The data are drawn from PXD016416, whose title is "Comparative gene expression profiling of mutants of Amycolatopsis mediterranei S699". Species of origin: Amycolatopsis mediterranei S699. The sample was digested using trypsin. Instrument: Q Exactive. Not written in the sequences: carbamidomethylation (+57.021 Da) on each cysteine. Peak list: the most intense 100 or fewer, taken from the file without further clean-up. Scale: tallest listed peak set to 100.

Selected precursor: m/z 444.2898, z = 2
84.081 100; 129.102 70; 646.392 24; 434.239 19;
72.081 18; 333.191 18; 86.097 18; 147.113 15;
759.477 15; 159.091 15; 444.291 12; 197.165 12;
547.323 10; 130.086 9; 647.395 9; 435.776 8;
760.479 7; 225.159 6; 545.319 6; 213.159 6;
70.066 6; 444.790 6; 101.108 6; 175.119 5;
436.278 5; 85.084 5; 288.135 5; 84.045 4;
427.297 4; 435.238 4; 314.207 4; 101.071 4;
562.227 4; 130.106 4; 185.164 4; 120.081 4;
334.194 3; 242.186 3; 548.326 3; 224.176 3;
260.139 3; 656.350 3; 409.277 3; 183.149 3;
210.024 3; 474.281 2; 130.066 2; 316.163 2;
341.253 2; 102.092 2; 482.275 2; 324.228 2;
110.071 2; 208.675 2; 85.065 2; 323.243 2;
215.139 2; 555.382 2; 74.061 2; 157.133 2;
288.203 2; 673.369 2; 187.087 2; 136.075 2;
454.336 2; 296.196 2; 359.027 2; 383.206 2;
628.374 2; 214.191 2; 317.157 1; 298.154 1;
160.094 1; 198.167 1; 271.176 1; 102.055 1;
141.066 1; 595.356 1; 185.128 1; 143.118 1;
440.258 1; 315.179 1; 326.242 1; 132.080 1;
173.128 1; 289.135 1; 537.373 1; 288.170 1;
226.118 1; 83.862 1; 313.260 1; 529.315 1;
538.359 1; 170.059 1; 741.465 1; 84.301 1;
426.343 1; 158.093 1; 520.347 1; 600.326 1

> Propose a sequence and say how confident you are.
{"KLVITWK": 0.99}

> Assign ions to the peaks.
72.08: immonium V | 74.06: immonium T | 84.08: immonium K-NH3 | 85.08: immonium K-NH3 isotope | 86.10: immonium L/I | 101.11: a1+ | 129.10: y1-H2O+ | 130.09: y1-NH3+ | 130.11: y1-H2O+ isotope | 147.11: y1+ | 159.09: immonium W | 160.09: immonium W isotope | 185.16: internal-LV-CO | 213.16: internal-LV | 214.19: a2+ | 215.14: internal-IT | 224.18: b2-H2O+ | 225.16: b2-NH3+ | 242.19: b2+ | 260.14: internal-TW-CO | 288.14: internal-TW | 289.14: internal-TW isotope | 296.20: internal-VIT-H2O | 313.26: a3+ | 314.21: internal-VIT | 315.18: y2-H2O+ | 316.16: y2-NH3+ | 323.24: b3-H2O+ | 324.23: b3-NH3+ | 326.24: internal-LVI | 333.19: y2+ | 334.19: y2+ isotope | 341.25: b3+ | 426.34: a4+ | 434.24: y3+ | 435.24: y3+ isotope | 435.78: parent-NH3++ | 436.28: parent-NH3++ isotope | 444.29: parent++ | 444.79: parent++ isotope | 454.34: b4+ | 529.32: y4-H2O+ | 537.37: b5-H2O+ | 538.36: b5-NH3+ | 547.32: y4+ | 548.33: y4+ isotope | 555.38: b5+ | 628.37: y5-H2O+ | 646.39: y5+ | 647.40: y5+ isotope | 741.47: b6+ | 759.48: y6+ | 760.48: y6+ isotope

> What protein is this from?
Activator of Hsp90 ATPase homologue 1/2-like C-terminal domain-containing protein (RAM_05885, A0A9R0U6J3), residues 78 to 84.